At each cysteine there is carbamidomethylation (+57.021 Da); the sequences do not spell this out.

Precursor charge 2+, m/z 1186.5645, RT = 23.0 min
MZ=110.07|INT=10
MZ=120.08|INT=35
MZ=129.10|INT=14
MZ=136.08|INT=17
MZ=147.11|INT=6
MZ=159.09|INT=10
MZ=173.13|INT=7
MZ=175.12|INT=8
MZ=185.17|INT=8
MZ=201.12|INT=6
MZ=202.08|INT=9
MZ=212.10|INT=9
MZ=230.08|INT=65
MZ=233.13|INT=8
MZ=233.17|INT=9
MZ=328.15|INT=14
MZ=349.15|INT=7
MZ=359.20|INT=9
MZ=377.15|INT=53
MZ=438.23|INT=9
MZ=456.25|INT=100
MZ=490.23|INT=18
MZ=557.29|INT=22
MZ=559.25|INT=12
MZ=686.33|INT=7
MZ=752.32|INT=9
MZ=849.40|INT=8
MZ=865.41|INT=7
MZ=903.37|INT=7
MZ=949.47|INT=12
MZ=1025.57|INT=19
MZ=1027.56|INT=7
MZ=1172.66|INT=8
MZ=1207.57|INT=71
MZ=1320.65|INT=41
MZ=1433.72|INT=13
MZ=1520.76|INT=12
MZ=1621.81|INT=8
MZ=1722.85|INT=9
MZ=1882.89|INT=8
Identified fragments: 147.11 [y1 +K], 456.25 [y4 +PPD], 557.29 [y5 +T], 686.33 [y6 +E], 849.40 [y7 +Y], 1207.57 [y10 +PNF], 1320.65 [y11 +L], 1433.72 [y12 +I], 1520.76 [y13 +S], 1621.81 [y14 +T], 1722.85 [y15 +T], 1882.89 [y16 +C], 230.08 [b2 +DN], 377.15 [b3 +F], 490.23 [b4 +I], 129.10 [y1-18], 438.23 [y4-18], 202.08 [a2], 349.15 [a3], 173.13 [int SI-28], 201.12 [int SI], 212.10 [int PN], 328.15 [int ETP], 752.32 [int PNFYET], 120.08 [imm(F)], 136.08 [imm(Y)]
Best match: DNFICTTSILPNFYETPPDK (99%)
Mods: only the fixed ones
Chemical formula: C107H158N24O35S
Intensity explained: 81%
Cleavages seen: 14 of 19
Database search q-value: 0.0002
Taxon: Plasmodium falciparum
Measured neutral mass: 2371.114 Da
Order not shown by the fragments: D1-N2, P11-F13, P17-D19

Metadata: Species sampled: Plasmodium falciparum 3D7. Sample details: strain: 3D7; material: gametocytes; extract: acid-extracted histones, in-gel digest. The protease used was trypsin. Which instrument? Q Exactive Plus.